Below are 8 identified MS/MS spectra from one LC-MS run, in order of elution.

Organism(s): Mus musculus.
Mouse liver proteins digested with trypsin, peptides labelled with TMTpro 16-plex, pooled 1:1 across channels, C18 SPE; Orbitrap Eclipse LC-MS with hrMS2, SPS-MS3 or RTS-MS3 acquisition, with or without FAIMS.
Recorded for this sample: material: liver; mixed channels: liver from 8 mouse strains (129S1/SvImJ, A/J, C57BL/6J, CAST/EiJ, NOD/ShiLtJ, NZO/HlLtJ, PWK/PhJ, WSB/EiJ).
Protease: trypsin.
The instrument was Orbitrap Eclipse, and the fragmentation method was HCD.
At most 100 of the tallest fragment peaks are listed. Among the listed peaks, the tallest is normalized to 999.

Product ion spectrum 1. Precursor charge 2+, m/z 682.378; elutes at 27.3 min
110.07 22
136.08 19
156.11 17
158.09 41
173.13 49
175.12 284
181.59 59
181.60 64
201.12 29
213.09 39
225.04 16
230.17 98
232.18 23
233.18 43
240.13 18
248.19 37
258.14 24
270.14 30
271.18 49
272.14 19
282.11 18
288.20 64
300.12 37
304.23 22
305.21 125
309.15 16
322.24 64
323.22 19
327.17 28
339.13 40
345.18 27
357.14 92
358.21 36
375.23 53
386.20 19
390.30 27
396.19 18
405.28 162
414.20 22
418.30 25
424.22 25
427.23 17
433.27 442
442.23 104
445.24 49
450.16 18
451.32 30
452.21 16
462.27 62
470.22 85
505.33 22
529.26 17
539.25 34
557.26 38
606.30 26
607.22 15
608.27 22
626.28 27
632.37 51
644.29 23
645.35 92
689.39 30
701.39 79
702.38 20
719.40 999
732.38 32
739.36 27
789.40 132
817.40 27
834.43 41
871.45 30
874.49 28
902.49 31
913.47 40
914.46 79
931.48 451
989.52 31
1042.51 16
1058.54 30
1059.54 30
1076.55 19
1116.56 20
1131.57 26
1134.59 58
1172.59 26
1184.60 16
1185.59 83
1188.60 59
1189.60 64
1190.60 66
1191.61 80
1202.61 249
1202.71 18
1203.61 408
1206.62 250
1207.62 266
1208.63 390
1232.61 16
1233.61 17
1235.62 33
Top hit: [TMTpro]-QPDSGISSIR (very strong, 99%)
Theoretical neutral mass: 1362.7428 Da; Backbone bonds with an ion: 9 of 9; Protein match: Dolichyl-diphosphooligosaccharide--protein glycosyltransferase subunit 1 (Rpn1, Q91YQ5)
Assigned peaks: 175.12 y1, 288.20 y2, 375.23 y3, 462.27 y4, 632.37 y6, 719.40 y7, 834.43 y8, 931.48 y9, 433.27 b1, 645.35 b3, 732.38 b4, 789.40 b5, 902.49 b6, 989.52 b7, 1076.55 b8, 158.09 y1-NH3, 271.18 y2-NH3, 358.21 y3-NH3, 445.24 y4-NH3, 701.39 y7-H2O, 702.38 y7-NH3, 817.40 y8-NH3, 913.47 y9-H2O, 914.46 y9-NH3, 1058.54 b8-H2O, 405.28 a1, 874.49 a6, 173.13 IS-CO internal, 201.12 IS internal, 213.09 PD internal, 240.13 SGI-H2O internal, 258.14 SGI internal, 282.11 PDS-H2O internal, 300.12 PDS internal, 345.18 SGIS internal, 357.14 PDSG internal, 470.22 PDSGI internal, 557.26 PDSGIS internal, 305.21 cleaved tag, 1059.54 b8-H2O iso1

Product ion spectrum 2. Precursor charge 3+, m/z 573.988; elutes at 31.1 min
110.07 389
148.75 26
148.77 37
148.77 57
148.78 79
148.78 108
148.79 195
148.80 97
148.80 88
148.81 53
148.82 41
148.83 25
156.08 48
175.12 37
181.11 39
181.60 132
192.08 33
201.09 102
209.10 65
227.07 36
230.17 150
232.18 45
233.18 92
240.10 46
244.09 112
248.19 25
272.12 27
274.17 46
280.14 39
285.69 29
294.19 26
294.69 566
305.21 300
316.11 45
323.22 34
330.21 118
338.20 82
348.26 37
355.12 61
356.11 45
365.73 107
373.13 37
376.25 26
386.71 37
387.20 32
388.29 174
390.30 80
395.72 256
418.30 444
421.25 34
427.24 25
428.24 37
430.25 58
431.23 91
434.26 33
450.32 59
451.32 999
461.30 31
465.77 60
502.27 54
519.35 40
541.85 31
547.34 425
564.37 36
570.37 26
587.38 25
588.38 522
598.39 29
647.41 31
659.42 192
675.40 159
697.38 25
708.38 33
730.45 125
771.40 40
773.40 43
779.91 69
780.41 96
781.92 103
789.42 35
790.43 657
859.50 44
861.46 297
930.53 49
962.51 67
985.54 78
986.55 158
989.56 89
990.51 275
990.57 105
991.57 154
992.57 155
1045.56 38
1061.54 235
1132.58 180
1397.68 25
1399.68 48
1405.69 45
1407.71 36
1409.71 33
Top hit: [TMTpro]-LEQDAEAAHK[TMTpro] (very strong, 99%)
Theoretical neutral mass: 1718.9448 Da; Backbone bonds with an ion: 9 of 9; Protein match: Hydroxyproline dehydrogenase (Prodh2, Q8VCZ9)
Assigned peaks: 451.32 y1, 588.38 y2, 294.69 y2^2, 659.42 y3, 330.21 y3^2, 730.45 y4, 365.73 y4^2, 859.50 y5, 430.25 y5^2, 930.53 y6, 465.77 y6^2, 1045.56 y7, 418.30 b1, 547.34 b2, 675.40 b3, 790.43 b4, 861.46 b5, 990.51 b6, 1061.54 b7, 1132.58 b8, 570.37 y2-H2O, 421.25 y5-H2O^2, 773.40 b4-NH3, 390.30 a1, 519.35 a2, 647.41 a3, 962.51 a6, 181.11 AH-CO internal, 201.09 AE internal, 209.10 AH internal, 244.09 QD internal, 272.12 AEA internal, 280.14 AAH internal, 316.11 DAE internal, 355.12 EQD-H2O internal, 373.13 EQD internal, 110.07 imm(H), 305.21 cleaved tag

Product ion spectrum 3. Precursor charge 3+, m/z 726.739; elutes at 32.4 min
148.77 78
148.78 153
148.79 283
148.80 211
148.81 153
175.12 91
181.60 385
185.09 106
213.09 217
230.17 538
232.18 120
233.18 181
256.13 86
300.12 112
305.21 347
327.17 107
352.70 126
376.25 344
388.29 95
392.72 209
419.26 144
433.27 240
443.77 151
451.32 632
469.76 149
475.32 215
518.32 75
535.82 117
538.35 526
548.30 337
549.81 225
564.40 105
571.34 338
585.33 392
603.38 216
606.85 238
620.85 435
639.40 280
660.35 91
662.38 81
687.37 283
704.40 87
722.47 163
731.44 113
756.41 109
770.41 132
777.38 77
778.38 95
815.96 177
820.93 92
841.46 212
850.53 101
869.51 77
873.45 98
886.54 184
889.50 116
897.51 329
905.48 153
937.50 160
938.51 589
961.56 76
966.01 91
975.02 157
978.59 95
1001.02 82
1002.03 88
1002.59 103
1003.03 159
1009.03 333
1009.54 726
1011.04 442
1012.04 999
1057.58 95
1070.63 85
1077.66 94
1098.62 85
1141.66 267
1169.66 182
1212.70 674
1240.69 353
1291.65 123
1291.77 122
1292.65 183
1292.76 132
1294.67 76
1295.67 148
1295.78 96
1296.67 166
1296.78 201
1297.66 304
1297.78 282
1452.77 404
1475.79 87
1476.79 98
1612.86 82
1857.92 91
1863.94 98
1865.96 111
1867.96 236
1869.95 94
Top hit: [TMTpro]-QDRPLPSAAPDSTSK[TMTpro] (very strong, 99%)
Theoretical neutral mass: 2177.1937 Da; Backbone bonds with an ion: 11 of 14; Protein match: Sterol O-acyltransferase 2 (Soat2, O88908)
Assigned peaks: 451.32 y1, 538.35 y2, 639.40 y3, 841.46 y5, 938.51 y6, 469.76 y6^2, 815.96 y13^2, 433.27 b1, 548.30 b2, 704.40 b3, 352.70 b3^2, 1098.62 b7, 549.81 b7^2, 1169.66 b8, 585.33 b8^2, 1240.69 b9, 620.85 b9^2, 1452.77 b11, 770.41 b12^2, 820.93 b13^2, 687.37 b3-NH3, 392.72 b4-NH3^2, 897.51 b5-NH3, 1070.63 a7, 1141.66 a8, 1212.70 a9, 256.13 PSA internal, 300.12 PDS internal, 327.17 PSAA internal, 305.21 cleaved tag
Likely also present: [TMTpro]-AVQQGTIK[TMTpro], 2+, precursor 726.96. Ions: 475.32 b2, 564.40 y2, 603.38 b3, 722.47 y4, 731.44 b4, 850.53 y5, 889.50 b6, 978.59 y6, 1002.59 b7, 1077.66 y7

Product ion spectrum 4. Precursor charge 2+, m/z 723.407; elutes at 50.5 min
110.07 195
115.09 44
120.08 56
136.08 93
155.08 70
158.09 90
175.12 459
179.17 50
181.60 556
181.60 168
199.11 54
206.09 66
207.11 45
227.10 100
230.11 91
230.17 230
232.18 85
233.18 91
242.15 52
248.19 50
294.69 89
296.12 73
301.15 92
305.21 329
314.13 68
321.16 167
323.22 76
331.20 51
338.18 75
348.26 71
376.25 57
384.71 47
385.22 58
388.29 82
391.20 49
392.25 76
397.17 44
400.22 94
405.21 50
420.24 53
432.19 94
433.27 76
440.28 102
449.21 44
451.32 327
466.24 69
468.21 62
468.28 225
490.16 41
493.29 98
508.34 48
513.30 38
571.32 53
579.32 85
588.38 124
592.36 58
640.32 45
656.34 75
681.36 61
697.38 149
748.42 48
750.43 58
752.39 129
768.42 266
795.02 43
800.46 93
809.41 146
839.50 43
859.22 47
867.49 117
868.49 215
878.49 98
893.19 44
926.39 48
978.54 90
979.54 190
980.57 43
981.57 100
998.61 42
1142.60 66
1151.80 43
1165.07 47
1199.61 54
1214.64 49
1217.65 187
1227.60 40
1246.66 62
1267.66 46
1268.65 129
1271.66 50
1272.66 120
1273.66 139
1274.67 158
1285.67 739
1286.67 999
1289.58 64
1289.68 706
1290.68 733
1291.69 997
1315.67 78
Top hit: [TMTpro]-YTQAVIQYR (very strong, 99%)
Theoretical neutral mass: 1444.7999 Da; Backbone bonds with an ion: 7 of 8; Protein match: Peptidyl-prolyl cis-trans isomerase FKBP5 (Fkbp5, Q64378)
Assigned peaks: 175.12 y1, 338.18 y2, 466.24 y3, 579.32 y4, 978.54 y8, 468.28 b1, 697.38 b3, 768.42 b4, 867.49 b5, 980.57 b6, 158.09 y1-NH3, 321.16 y2-NH3, 449.21 y3-NH3, 440.28 a1, 839.50 a5, 136.08 imm(Y), 305.21 cleaved tag

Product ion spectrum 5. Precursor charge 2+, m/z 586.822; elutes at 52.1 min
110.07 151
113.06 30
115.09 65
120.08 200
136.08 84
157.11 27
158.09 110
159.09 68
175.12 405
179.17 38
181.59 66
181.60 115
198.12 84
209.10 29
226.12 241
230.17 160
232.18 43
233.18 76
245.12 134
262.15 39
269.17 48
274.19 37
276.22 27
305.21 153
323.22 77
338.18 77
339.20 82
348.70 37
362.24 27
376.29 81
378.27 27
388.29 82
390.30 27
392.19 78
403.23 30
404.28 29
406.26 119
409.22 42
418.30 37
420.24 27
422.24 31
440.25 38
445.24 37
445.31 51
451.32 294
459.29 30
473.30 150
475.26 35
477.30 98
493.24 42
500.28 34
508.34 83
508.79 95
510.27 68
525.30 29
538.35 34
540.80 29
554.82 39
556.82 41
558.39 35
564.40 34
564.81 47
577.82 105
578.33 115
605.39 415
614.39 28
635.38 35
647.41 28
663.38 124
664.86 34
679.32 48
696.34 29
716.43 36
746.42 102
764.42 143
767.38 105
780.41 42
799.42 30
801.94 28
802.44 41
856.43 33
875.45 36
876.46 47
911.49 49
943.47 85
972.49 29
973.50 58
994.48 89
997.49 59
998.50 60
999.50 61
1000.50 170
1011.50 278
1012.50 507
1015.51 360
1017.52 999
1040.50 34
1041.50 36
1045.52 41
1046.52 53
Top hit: [TMTpro]-TAWTFSR (very strong, 99%)
Theoretical neutral mass: 1171.6310 Da; Backbone bonds with an ion: 6 of 6; Protein match: Lactoylglutathione lyase (Glo1, Q9CPU0)
Assigned peaks: 175.12 y1, 262.15 y2, 409.22 y3, 510.27 y4, 696.34 y5, 767.38 y6, 406.26 b1, 477.30 b2, 663.38 b3, 764.42 b4, 911.49 b5, 157.11 y1-H2O, 158.09 y1-NH3, 245.12 y2-NH3, 392.19 y3-NH3, 493.24 y4-NH3, 679.32 y5-NH3, 459.29 b2-H2O, 746.42 b4-H2O, 378.27 a1, 635.38 a3, 577.82 parent-H2O^2, 120.08 imm(F), 159.09 imm(W), 305.21 cleaved tag

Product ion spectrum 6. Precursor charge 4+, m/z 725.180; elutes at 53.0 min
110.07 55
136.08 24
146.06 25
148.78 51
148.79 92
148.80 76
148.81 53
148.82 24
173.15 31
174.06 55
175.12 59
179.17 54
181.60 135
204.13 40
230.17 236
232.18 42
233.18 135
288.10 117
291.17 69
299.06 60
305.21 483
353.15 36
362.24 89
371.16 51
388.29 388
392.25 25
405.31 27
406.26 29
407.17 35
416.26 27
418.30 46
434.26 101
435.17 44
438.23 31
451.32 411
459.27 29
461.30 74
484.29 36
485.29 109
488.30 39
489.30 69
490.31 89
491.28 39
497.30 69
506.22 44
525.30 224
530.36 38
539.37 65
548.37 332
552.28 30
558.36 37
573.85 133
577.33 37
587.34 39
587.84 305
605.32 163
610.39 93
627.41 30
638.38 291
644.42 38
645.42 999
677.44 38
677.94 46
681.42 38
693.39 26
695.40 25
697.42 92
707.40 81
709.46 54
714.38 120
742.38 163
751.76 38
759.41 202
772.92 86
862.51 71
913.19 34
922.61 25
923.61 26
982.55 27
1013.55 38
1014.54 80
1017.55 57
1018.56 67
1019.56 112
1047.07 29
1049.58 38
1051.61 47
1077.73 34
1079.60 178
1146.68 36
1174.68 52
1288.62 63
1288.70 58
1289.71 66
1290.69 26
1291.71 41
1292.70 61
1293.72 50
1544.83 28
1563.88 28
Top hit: [TMTpro]-EGNHK[TMTpro]PGTDYLK[TMTpro]PPK[TMTpro] (very strong, 99%)
Theoretical neutral mass: 2896.6917 Da; Backbone bonds with an ion: 11 of 14; Protein match: Arginase-1 (Arg1, Q61176)
Assigned peaks: 451.32 y1, 548.37 y2, 645.42 y3, 1077.73 y4, 539.37 y4^2, 677.44 y6^2, 490.31 y7^3, 862.51 y10^2, 434.26 b1, 491.28 b2, 605.32 b3, 742.38 b4, 1174.68 b5, 587.84 b5^2, 1544.83 b9, 772.92 b9^2, 751.76 b12^3, 530.36 y2-H2O, 627.41 y3-H2O, 406.26 a1, 577.33 a3, 714.38 a4, 1146.68 a5, 371.16 PGTD internal, 709.46 YLK[TMTpro] internal, 110.07 imm(H), 136.08 imm(Y), 305.21 cleaved tag, 677.94 y6^2 iso1

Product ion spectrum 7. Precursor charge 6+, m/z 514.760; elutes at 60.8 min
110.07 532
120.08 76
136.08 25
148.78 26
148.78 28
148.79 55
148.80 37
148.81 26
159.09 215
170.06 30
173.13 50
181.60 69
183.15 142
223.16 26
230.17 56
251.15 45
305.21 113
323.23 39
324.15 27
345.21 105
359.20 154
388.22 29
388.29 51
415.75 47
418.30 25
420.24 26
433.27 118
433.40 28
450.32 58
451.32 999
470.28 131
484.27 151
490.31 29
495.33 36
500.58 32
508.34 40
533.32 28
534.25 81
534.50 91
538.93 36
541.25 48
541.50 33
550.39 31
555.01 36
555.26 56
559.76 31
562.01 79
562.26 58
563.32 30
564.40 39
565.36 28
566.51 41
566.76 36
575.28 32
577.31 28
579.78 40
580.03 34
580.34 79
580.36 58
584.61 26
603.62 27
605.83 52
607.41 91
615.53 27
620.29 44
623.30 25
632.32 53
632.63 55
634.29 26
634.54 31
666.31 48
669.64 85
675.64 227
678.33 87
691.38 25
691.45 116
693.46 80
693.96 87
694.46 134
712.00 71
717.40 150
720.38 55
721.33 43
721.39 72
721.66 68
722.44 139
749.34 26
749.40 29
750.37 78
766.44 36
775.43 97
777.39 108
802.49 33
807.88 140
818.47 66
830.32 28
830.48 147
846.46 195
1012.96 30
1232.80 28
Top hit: [TMTpro]-QFHLHWGSSDDHGSEHTVDGVK[TMTpro] (very strong, 99%)
Theoretical neutral mass: 3082.5142 Da; Backbone bonds with an ion: 18 of 21; Protein match: Carbonic anhydrase 3 (Ca3, P16015)
Assigned peaks: 451.32 y1, 550.39 y2, 607.41 y3, 722.44 y4, 433.27 b1, 580.34 b2, 717.40 b3, 359.20 b3^2, 830.48 b4, 415.75 b4^2, 484.27 b5^2, 577.31 b6^2, 605.83 b7^2, 750.37 b10^2, 500.58 b10^3, 807.88 b11^2, 538.93 b11^3, 584.61 b12^3, 603.62 b13^3, 632.63 b14^3, 1012.96 b15^2, 675.64 b15^3, 721.33 b16^3, 563.32 b2-NH3, 802.49 a4, 223.16 HL-CO internal, 251.15 HL internal, 324.15 HW internal, 110.07 imm(H), 120.08 imm(F), 159.09 imm(W), 305.21 cleaved tag, 721.66 b16^3 iso1

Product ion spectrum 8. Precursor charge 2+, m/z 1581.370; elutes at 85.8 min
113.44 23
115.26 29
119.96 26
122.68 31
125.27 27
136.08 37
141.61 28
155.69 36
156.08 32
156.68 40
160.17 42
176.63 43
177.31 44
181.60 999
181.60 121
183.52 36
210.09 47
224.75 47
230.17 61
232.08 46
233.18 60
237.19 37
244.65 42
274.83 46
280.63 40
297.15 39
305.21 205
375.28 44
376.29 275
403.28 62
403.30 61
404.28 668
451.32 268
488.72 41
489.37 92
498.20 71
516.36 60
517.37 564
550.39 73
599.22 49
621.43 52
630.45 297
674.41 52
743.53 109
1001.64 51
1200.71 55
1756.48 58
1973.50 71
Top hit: [TMTpro]-VLILGSGGLSIGQAGEFDYSGSQAVK[TMTpro] (strong, 90%)
Theoretical neutral mass: 3160.7265 Da; Backbone bonds with an ion: 8 of 25; Protein match: Carbamoyl-phosphate synthase [ammonia], mitochondrial (Cps1, Q8C196)
Assigned peaks: 451.32 y1, 550.39 y2, 621.43 y3, 404.28 b1, 517.37 b2, 630.45 b3, 743.53 b4, 1001.64 b8, 376.29 a1, 489.37 a2, 136.08 imm(Y), 305.21 cleaved tag